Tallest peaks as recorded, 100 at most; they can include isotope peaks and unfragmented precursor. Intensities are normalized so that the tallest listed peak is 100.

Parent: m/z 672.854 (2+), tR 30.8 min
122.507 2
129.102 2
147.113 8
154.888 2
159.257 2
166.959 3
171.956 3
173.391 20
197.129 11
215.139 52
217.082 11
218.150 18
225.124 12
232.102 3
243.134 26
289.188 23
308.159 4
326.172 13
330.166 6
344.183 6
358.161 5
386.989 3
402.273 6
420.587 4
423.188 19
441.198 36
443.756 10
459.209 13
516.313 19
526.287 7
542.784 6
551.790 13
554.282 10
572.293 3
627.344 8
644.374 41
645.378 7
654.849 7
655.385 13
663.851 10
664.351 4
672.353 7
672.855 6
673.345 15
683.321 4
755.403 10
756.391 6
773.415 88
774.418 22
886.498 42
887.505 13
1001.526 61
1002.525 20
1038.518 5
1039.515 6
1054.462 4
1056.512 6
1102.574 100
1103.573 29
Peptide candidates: {"ELTDLEQNLAAK": "99%"}
PTMs: none
Formula: C57H97N15O22
Intensity explained: 86%
Source protein: Flagellar motor switch protein FliM (fliM, A0A0D8FTI5)
Position in protein: 123-134
Protein's organism: Ferrimicrobium acidiphilum
Observed mass: 1343.693 Da
Order taken from the database: E1-L2
Annotated peaks:
y10: 1102.574
y7: 773.415
y9: 1001.526
a2: 215.139
y8: 886.498
y6: 644.374
b4-18: 441.198
y10 M+1: 1103.573
b2: 243.134
y3: 289.188
y7 M+1: 774.418
y9 M+1: 1002.525
y5: 516.313
y2: 218.150
y10^2: 551.790
b3-18: 326.172
b4: 459.209
y8 M+1: 887.505
b2-18: 225.124
internal TD: 217.082
b5-18: 554.282
y7-18: 755.403
y8^2: 443.756
prec-18^2: 663.851
y6-17: 627.344
y1: 147.113
y6 M+1: 645.378
internal LTD: 330.166
y4: 402.273
y10-18^2: 542.784
b9-18 M+1: 1039.515
y7-17: 756.391
b9: 1056.512
prec^2: 672.855
b3: 344.183
b9-18: 1038.518
internal DLE: 358.161
b6-18: 683.321
prec-18^2 M+1: 664.351
b5: 572.293
y1-18: 129.102

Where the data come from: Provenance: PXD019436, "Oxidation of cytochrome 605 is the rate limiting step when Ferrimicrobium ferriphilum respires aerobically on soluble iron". The sample under study is from Ferrimicrobium acidiphilum DSM 19497. Sample details: run type: fraction series; strain: DSM 19497; material: cells; fraction: basic reverse phase fraction 05. Enzyme: trypsin. Instrument = Orbitrap Fusion; fragmentation = HCD.